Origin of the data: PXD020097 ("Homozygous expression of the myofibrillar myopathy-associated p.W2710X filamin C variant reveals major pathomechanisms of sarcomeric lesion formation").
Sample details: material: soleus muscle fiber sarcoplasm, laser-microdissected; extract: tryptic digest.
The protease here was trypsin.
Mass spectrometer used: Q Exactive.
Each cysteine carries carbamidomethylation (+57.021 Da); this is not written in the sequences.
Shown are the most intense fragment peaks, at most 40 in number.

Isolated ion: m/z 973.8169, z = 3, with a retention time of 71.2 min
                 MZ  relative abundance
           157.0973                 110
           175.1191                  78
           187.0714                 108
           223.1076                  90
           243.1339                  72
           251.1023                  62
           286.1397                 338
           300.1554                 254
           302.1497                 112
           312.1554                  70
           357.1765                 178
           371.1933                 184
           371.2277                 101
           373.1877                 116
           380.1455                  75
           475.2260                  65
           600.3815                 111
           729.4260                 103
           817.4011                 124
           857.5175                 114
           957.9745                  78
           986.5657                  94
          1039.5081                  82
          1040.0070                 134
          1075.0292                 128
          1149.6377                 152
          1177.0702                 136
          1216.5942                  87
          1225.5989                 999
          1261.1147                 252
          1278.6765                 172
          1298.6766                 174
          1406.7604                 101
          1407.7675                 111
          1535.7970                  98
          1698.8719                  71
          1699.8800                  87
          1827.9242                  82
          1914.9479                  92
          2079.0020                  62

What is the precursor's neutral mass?
With 1.00728 as the proton mass, (m/z − 1.00728) × 3 = 2918.429 Da.

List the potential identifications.
VGEIAPGFAYSEYEKEYEKEQALIR - 99%

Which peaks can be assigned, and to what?
175.1191 y1, 600.3815 y5, 729.4260 y6, 857.5175 y7, 986.5657 y8, 1149.6377 y9, 1278.6765 y10, 1406.7604 y11, 1535.7970 y12, 1698.8719 y13, 1827.9242 y14, 1914.9479 y15, 957.9745 y15++, 1039.5081 y16++, 1075.0292 y17++, 1177.0702 y19++, 1225.5989 y20++, 1261.1147 y21++, 157.0973 b2, 286.1397 b3, 1216.5942 y20-H2O++, 187.0714 internal GE, 223.1076 internal YS-CO, 243.1339 internal EI, 251.1023 internal YS, 300.1554 internal GEI, 302.1497 internal PGF, 371.1933 internal GEIA, 373.1877 internal APGF, 380.1455 internal YSE, 1040.0070 y16++ isotope, 1407.7675 y11 isotope, 1699.8800 y13 isotope

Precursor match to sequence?
Calc. m/z 973.8185, error -1.7 ppm.